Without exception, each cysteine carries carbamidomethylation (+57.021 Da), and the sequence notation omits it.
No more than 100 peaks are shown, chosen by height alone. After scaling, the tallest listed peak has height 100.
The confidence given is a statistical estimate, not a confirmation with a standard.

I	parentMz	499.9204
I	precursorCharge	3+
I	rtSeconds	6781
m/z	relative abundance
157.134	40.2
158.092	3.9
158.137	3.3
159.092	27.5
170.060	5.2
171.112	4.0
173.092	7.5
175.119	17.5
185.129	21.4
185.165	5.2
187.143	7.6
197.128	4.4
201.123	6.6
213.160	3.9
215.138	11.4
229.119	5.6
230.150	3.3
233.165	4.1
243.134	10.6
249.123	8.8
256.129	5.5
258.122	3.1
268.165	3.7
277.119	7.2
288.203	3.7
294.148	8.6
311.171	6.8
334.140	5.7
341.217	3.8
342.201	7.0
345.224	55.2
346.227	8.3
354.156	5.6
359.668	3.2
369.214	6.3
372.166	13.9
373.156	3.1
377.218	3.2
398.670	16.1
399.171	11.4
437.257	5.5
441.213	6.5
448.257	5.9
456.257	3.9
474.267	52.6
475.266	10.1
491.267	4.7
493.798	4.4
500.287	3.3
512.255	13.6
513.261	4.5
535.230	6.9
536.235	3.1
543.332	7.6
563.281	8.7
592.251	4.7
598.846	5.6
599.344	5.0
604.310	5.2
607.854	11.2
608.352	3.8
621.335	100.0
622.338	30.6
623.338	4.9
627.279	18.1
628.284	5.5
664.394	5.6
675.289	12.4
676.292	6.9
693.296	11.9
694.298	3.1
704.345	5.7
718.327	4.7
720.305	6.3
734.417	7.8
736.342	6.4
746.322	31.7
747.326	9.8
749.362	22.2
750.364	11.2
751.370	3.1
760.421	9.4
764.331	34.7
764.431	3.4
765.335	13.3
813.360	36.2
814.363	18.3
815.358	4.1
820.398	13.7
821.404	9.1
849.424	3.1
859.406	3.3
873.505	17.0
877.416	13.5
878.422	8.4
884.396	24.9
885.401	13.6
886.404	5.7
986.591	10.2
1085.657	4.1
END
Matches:
#1 SFHYGTAIFEGIR, near certain
PTMs: none; Chemical formula: C70H100N18O19; Theoretical neutral mass: 1496.7412 Da; Error: -1.2 ppm; From protein: Probable branched-chain-amino-acid aminotransferase (ilvE, O67733); Protein positions: 30-42; Measured neutral mass: 1496.739 Da; Termini: one end was not made by the enzyme; Residues the ladder does not order: S1-H3
Ion assignments: 157.134 = internal AI-CO; 158.092 = y1-NH3; 158.137 = internal AI-CO isotope; 171.112 = internal GI; 173.092 = internal TA; 175.119 = y1; 185.129 = internal AI; 249.123 = internal FE-CO; 277.119 = internal FE; 288.203 = y2; 311.171 = y5++; 334.140 = internal FEG; 345.224 = y3; 346.227 = y3 isotope; 354.156 = b3-H2O; 372.166 = b3; 456.257 = y4-H2O; 474.267 = y4; 475.266 = y4 isotope; 535.230 = b4; 536.235 = b4 isotope; 592.251 = b5; 604.310 = y5-NH3; 621.335 = y5; 622.338 = y5 isotope; 623.338 = y5 2nd isotope; 675.289 = b6-H2O; 676.292 = b6-H2O isotope; 693.296 = b6; 694.298 = b6 isotope; 734.417 = y6; 736.342 = a7; 746.322 = b7-H2O; 747.326 = b7-H2O isotope; 764.331 = b7; 765.335 = b7 isotope; 849.424 = a8; 859.406 = b8-H2O; 877.416 = b8; 878.422 = b8 isotope

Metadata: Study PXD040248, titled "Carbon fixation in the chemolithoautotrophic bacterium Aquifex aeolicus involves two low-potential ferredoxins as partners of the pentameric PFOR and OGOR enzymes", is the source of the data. The origin of the sample is Aquifex aeolicus. Sample conditions: strain: VF5; material: cells; medium: SME mineral medium with thiosulfate under H2/CO2; time: late exponential phase; extract: total protein extract (5% SDS), S-Trap digestion. Proteolysis: trypsin. Instrument and fragmentation method: Q Exactive, HCD.